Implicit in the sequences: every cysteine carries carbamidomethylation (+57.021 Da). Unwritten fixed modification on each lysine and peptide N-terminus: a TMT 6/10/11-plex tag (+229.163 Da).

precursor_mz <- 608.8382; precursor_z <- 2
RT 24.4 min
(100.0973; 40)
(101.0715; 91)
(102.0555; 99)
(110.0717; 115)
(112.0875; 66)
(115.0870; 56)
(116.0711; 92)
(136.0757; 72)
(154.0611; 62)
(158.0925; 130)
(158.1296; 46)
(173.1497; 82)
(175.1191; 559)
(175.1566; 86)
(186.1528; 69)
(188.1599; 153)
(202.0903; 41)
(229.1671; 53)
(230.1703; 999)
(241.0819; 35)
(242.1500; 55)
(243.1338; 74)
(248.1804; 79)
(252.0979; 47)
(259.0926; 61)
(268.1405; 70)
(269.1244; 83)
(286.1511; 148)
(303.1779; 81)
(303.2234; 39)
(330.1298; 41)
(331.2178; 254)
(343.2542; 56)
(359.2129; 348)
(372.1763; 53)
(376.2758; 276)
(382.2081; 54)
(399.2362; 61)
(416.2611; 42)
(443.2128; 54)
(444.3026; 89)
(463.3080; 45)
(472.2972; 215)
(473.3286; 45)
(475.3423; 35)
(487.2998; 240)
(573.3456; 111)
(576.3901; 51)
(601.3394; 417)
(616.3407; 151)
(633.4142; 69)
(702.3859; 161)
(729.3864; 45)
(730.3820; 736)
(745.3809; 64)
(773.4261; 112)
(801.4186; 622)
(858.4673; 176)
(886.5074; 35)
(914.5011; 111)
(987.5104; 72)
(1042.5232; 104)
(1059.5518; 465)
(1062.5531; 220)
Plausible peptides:
* ELEEALQR | confident
Modified residues: only the fixed ones | Monoisotopic mass: 1215.6662 Da | Intensity explained: 70% | Bond coverage: 7 of 7 | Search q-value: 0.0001 | Protein: Keratin 4 (krt4, F1QK60) | Location: 378-385
Fragment assignments:
230.1703: cleaved tag
730.3820: b4
801.4186: b5
175.1191: y1
601.3394: b3
359.2129: b1
331.2178: a1
487.2998: y4
472.2972: b2
858.4673: y7
702.3859: a4
616.3407: y5
286.1511: y2-NH3
158.0925: y1-NH3
773.4261: a5
573.3456: a3
914.5011: b6
102.0555: immonium E
101.0715: immonium Q
444.3026: a2
303.1779: y2
243.1338: LE internal
112.0875: immonium R-NH3
745.3809: y6
259.0926: EE internal
399.2362: y3-NH3
242.1500: LQ internal
443.2128: LEEA internal
372.1763: LEE internal
416.2611: y3
330.1298: EEA internal
241.0819: EE-H2O internal
886.5074: a6

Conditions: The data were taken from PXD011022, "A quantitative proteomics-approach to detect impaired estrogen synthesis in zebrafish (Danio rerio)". Sample species: Danio rerio. The sample: material: testis; time: 21 days exposure. Protein digestion was performed with trypsin. Source instrument: Q Exactive.